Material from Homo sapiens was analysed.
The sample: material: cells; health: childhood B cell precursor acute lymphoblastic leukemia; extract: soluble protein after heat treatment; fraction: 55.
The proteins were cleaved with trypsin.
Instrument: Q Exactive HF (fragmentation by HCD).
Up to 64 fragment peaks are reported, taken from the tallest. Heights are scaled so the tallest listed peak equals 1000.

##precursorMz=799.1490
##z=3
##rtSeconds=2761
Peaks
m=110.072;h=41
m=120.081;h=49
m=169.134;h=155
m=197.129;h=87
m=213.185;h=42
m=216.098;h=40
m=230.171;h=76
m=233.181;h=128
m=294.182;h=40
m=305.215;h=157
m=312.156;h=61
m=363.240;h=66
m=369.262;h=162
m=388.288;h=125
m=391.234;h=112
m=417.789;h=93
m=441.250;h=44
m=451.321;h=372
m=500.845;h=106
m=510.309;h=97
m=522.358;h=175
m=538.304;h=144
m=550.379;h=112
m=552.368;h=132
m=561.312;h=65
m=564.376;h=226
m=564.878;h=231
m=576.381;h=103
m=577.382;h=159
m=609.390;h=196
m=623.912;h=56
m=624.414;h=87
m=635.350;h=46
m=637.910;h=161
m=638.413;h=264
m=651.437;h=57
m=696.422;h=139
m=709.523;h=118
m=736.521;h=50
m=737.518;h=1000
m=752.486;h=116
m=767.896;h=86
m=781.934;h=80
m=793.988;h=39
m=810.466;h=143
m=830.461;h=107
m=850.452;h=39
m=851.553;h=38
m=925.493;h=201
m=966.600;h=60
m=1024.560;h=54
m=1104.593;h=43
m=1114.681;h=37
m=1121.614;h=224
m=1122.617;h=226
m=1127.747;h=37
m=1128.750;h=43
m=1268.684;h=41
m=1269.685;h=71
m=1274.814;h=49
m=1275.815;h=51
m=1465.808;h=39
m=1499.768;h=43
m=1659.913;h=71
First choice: [TMTpro]-K[TMTpro]PPPVFPVDNSSAK[TMTpro], probability 0.99
Elemental formula: C92[13C]21H182N20[15N]6O29; Calculated monoisotopic mass: 2394.4093 Da; Error: +6.6 ppm; Explained intensity: 65%; Bonds covered: 11 of 13; From protein: FMR1-interacting protein NUFIP2 (NUFIP2, Q7Z417); Protein positions: 338-351; Termini: one end was not made by the enzyme; Order not fixed by the main ion series: P3-V5
Explained peaks: 120.081 is immonium F, 169.134 is int PV-CO, 197.129 is int PV, 294.182 is int PPV, 305.215 is whole tag, 312.156 is int PVD, 369.262 is b1(2+), 391.234 is int PPPV, 417.789 is b2(2+), 441.250 is int PPVF, 451.321 is y1, 522.358 is y2, 538.304 is int PPPVF, 561.312 is y8(2+), 564.376 is b5(2+), 564.878 is b5(2+) 13C, 609.390 is y3, 637.910 is b6(2+), 696.422 is y4, 709.523 is a1, 737.518 is b1, 810.466 is y5, 925.493 is y6, 1024.560 is y7, 1104.593 is y8-NH3, 1121.614 is y8, 1122.617 is y8 13C, 1127.747 is b5, 1128.750 is b5 13C, 1268.684 is y9, 1274.814 is b6, 1275.815 is b6 13C